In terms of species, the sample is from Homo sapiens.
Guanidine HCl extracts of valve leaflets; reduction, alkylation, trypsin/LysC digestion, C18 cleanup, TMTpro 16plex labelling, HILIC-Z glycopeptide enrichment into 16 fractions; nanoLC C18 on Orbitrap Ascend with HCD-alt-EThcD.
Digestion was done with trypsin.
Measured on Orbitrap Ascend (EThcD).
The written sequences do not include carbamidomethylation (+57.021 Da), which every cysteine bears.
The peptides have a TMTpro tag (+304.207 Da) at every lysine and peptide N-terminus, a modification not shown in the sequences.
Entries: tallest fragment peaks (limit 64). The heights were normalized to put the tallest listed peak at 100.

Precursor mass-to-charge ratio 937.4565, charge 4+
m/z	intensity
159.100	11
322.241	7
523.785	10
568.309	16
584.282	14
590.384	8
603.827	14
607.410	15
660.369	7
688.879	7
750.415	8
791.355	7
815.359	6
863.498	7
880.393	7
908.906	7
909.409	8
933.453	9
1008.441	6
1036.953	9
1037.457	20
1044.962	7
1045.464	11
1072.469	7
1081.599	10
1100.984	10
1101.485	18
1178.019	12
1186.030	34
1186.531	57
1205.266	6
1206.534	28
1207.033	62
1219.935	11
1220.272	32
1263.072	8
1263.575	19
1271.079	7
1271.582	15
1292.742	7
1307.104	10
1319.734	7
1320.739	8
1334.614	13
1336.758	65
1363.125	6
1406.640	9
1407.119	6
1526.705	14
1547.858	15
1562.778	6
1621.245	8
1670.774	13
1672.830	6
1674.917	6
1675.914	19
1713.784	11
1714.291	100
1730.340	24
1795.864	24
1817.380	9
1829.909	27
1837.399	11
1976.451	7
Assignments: y21^2+ = 1044.962, y24^2+ = 1186.030, y26^2+ = 1271.079, z1 = 159.100, z20^2+ = 1008.441, z21^2+ = 1036.953, z22^2+ = 1100.984, z24^2+ = 1178.019, z25^2+ = 1206.534, z26^2+ = 1263.072, b3 = 590.384, b4 = 750.415, b5 = 863.498, b11 = 1319.734, c3 = 607.410, c8 = 1081.599, c11 = 1336.758, c14 = 1547.858, c15 = 1675.914, y15-17^2+ = 815.359, z21^2+ isotope = 1037.457, y21^2+ isotope = 1045.464, z22^2+ isotope = 1101.485, y24^2+ isotope = 1186.531, z25^2+ isotope = 1207.033, z26^2+ isotope = 1263.575, y26^2+ isotope = 1271.582, b11 isotope = 1320.739
Sequence: SVVCLGSGAALGPGQGEAGAGTGQSCPTGSRPPDMR (90%)
Elemental formula: C146[13C]7H253N47[15N]2O54S3
Mass error: +2.0 ppm
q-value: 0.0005
Protein: ADAMTS-like protein 4 (ADAMTSL4, Q6UY14)
Protein positions: 866-901
Protein's organism: Homo sapiens
Residues whose order the peaks leave open: S1-V3, G6-G8, P13-G14, E17-M35